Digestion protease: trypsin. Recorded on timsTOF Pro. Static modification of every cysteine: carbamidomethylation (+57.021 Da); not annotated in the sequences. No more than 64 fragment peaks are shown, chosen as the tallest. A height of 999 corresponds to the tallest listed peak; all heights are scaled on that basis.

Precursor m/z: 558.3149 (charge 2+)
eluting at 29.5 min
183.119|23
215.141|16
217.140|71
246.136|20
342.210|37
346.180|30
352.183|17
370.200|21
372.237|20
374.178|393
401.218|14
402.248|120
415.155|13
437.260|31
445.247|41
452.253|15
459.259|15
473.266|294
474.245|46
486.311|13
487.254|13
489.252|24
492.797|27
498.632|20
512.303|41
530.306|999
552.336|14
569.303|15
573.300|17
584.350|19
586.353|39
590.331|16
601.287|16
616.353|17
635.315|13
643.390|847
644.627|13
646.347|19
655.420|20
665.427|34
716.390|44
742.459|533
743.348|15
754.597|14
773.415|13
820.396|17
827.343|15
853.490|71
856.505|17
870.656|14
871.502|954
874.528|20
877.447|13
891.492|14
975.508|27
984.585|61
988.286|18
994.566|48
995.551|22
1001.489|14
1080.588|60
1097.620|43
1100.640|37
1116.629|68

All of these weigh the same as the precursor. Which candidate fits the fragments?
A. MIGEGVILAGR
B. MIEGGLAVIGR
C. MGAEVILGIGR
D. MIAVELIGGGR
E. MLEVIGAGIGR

Option E: MLEVIGAGIGR. Matched ions (b and y): 3 for A, 5 for B, 3 for C, 5 for D and 8 for E.

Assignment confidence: high, 99%
Interpreted peaks: 217.140 [a2] | 346.180 [a3] | 374.178 [b3] | 402.248 [y4] | 492.797 [y10++] | 530.306 [y6] | 643.390 [y7] | 742.459 [y8] | 853.490 [y9-H2O] | 871.502 [y9] | 984.585 [y10]